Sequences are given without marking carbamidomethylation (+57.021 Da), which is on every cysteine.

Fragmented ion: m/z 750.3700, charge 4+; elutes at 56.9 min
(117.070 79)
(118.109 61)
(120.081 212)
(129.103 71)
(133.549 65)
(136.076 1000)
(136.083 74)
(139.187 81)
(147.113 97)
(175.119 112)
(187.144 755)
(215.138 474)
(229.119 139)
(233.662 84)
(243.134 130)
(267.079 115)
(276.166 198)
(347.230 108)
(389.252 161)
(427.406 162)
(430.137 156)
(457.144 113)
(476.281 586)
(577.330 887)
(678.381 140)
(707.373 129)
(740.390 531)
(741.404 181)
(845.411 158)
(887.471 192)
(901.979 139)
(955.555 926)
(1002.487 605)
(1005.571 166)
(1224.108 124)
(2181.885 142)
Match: TLSSSTQASIEIDSLYEGIDFYTSITR isolated at M+1 (high)
PTMs: none; Molecular formula: C131H205N31O49; Matched intensity: 64%; Cleavages seen: 9 of 26; Source protein: Heat shock cognate 71 kDa protein (HSPA8, P11142); Stretches of unproven order: T1-L2, S3-I19
Fragment ions:
(117.070 79) (?)
(118.109 61) (?)
(120.081 212) (immonium F)
(129.103 71) (?)
(133.549 65) (?)
(136.076 1000) (immonium Y)
(136.083 74) (?)
(139.187 81) (?)
(147.113 97) (?)
(175.119 112) (y1)
(187.144 755) (a2)
(215.138 474) (b2)
(229.119 139) (internal-ID)
(233.662 84) (?)
(243.134 130) (internal-IE)
(267.079 115) (?)
(276.166 198) (y2)
(347.230 108) (?)
(389.252 161) (y3)
(427.406 162) (?)
(430.137 156) (?)
(457.144 113) (?)
(476.281 586) (y4)
(577.330 887) (y5)
(678.381 140) (?)
(707.373 129) (?)
(740.390 531) (y6)
(741.404 181) (?)
(845.411 158) (?)
(887.471 192) (y7)
(901.979 139) (?)
(955.555 926) (?)
(1002.487 605) (y8)
(1005.571 166) (?)
(1224.108 124) (?)
(2181.885 142) (?)

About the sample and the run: The sample derives from Homo sapiens. Cleaved with trypsin. The method of fragmentation was HCD.